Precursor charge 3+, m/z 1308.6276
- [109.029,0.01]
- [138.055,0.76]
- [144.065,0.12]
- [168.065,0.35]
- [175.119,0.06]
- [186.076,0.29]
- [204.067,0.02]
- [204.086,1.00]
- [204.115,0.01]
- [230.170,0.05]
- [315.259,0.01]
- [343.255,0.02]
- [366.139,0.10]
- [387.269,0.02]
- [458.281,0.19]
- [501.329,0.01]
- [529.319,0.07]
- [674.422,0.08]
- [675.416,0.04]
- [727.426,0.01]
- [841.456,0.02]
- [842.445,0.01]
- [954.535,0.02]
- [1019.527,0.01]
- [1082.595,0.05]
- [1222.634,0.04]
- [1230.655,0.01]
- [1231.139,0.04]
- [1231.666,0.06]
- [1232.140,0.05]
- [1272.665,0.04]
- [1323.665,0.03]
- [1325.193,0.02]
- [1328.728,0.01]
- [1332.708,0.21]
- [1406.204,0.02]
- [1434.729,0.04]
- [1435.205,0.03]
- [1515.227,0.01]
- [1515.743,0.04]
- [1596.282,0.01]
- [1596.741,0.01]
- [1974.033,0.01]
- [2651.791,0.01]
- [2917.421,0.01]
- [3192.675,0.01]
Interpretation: (+229.16)-LDAPTNLQFVN(+1460.53)ETDSTVLVR via the M+2 peak (prob. 0.90)
PTMs: a TMT 6/10/11-plex tag on the N-terminus and an N-glycan of composition HexNAc4Hex4 on N11
Formula: C161[13C]4H270N31[15N]O76
Matched intensity: 86%
Backbone bonds with an ion: 12 of 19
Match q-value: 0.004
Measured neutral mass: 3922.861 Da (M+2 peak)
Order not shown by the fragments: P4-T5, F9-V10, E12-D14, S15-V17, L18-V19
Peak assignments:
138.055 HexNAc fragment oxonium
144.065 HexNAc fragment oxonium
168.065 HexNAc-2H2O oxonium
175.119 y1
186.076 HexNAc-H2O oxonium
204.086 HexNAc oxonium
230.170 cleaved tag
315.259 a1
343.255 b1
366.139 HexHexNAc oxonium
387.269 y3
458.281 b2
501.329 a3
529.319 b3
674.422 y6
727.426 b5
841.456 b6
954.535 b7
1019.527 y9
1082.595 b8
1231.139 Y0 2+
1328.728 b10
1332.708 Y1 2+
1596.282 Y4 2+

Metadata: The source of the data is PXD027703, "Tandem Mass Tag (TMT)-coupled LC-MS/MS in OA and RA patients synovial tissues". Organism(s): Homo sapiens. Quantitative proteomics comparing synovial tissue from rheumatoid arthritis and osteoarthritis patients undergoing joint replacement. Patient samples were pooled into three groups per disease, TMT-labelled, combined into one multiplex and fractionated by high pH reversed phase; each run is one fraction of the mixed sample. Conditions of this sample: run type: fraction series; material: synovial tissue; mixed groups: rheumatoid arthritis pools and osteoarthritis pools; extract: high pH reversed-phase peptide fraction. The peptides result from digestion with trypsin. Precursors were fragmented using HCD; instrument: Q Exactive.